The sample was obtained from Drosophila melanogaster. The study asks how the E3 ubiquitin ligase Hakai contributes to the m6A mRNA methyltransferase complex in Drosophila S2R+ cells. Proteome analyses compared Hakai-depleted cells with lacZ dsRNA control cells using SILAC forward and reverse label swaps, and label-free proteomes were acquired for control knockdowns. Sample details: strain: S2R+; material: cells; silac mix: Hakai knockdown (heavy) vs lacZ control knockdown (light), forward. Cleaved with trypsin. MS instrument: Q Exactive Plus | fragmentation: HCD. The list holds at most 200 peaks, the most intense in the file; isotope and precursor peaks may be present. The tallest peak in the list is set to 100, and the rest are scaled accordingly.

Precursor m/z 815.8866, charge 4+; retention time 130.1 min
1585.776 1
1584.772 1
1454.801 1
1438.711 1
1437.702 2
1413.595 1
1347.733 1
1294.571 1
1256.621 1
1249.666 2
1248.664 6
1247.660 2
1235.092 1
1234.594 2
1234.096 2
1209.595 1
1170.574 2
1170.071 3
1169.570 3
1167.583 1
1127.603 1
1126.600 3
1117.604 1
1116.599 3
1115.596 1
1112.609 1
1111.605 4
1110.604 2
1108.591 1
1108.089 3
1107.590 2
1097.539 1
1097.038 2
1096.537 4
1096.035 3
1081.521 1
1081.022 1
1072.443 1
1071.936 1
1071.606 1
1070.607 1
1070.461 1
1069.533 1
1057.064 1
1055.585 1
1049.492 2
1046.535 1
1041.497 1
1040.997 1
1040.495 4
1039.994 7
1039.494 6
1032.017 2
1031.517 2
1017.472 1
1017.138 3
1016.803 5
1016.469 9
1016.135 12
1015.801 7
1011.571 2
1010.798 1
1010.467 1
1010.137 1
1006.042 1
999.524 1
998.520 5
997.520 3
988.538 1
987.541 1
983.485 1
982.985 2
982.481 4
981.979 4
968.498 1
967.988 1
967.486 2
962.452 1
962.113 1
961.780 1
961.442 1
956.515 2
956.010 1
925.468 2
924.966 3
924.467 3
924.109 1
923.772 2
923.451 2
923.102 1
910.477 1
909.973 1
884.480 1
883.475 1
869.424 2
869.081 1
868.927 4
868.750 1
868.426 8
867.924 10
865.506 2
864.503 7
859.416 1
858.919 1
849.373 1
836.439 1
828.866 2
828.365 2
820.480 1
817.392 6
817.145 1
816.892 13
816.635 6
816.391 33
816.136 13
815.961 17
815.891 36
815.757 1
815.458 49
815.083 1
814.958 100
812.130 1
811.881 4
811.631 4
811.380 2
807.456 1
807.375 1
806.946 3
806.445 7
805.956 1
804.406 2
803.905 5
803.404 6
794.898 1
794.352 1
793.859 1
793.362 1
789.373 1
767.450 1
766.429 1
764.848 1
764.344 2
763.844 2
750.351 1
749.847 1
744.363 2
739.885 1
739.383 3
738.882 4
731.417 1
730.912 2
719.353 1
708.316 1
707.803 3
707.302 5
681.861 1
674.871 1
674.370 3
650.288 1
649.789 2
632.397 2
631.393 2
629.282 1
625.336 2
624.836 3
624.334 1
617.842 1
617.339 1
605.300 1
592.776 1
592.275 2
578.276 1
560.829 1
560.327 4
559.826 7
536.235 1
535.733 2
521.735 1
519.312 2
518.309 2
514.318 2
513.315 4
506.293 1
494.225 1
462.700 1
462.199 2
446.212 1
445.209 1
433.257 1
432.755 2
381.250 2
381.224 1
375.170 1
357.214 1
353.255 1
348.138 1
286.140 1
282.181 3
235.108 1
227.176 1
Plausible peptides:
* SKYDYHEFLDDLEENEDIRGQVNIYR (99%)
Monoisotopic mass: 3259.5058 Da
Explained intensity: 31%
Bonds covered: 15 of 25
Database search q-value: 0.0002
Annotated peaks: y3-H2O 433.257, b7²⁺ 462.199, b7²⁺ M+1 462.700, b4 494.225, b8²⁺ 535.733, b8²⁺ M+1 536.235, y9²⁺ 559.826, y9²⁺ M+1 560.327, y9²⁺ M+2 560.829, b9²⁺ 592.275, b9²⁺ M+1 592.776, y10²⁺ 617.339, y10²⁺ M+1 617.842, b10²⁺ 649.789, b10²⁺ M+1 650.288, y11²⁺ 681.861, b11²⁺ 707.302, b11²⁺ M+1 707.803, y12²⁺ 738.882, y12²⁺ M+1 739.383, y12²⁺ M+2 739.885, b12²⁺ 763.844, b12²⁺ M+1 764.344, b12²⁺ M+2 764.848, y13-NH3²⁺ 794.898, y13²⁺ 803.404, y13²⁺ M+1 803.905, y13²⁺ M+2 804.406, precursor-H2O⁴⁺ 811.380, precursor-NH3⁴⁺ 811.631, precursor-NH3⁴⁺ M+1 811.881, precursor-NH3⁴⁺ M+2 812.130, b13²⁺ 828.365, b13²⁺ M+1 828.866, y14-H2O²⁺ 858.919, y14-H2O²⁺ M+1 859.416, y14²⁺ 867.924, y14²⁺ M+1 868.426, y14²⁺ M+2 868.927, y14²⁺ M+3 869.424, y22³⁺ 923.102, y15²⁺ 924.467, y15²⁺ M+1 924.966, y15²⁺ M+2 925.468, y23³⁺ 961.442, y23³⁺ M+1 961.780, y23³⁺ M+2 962.113, y23³⁺ M+3 962.452, y16²⁺ 981.979, y16²⁺ M+1 982.481, y16²⁺ M+2 982.985, y16²⁺ M+3 983.485, y8-NH3 988.538, y24³⁺ 1015.801, y24³⁺ M+1 1016.135, y24³⁺ M+2 1016.469, y24³⁺ M+3 1016.803, y17²⁺ 1039.494, y17²⁺ M+1 1039.994, y17²⁺ M+2 1040.495, y17²⁺ M+3 1040.997, b8 1070.461, y18²⁺ 1096.035, y18²⁺ M+1 1096.537, y18²⁺ M+2 1097.038, y18²⁺ M+3 1097.539, y19²⁺ 1169.570, y19²⁺ M+1 1170.071, y19²⁺ M+2 1170.574, y20²⁺ 1234.096, y20²⁺ M+1 1234.594, y20²⁺ M+2 1235.092, b11 1413.595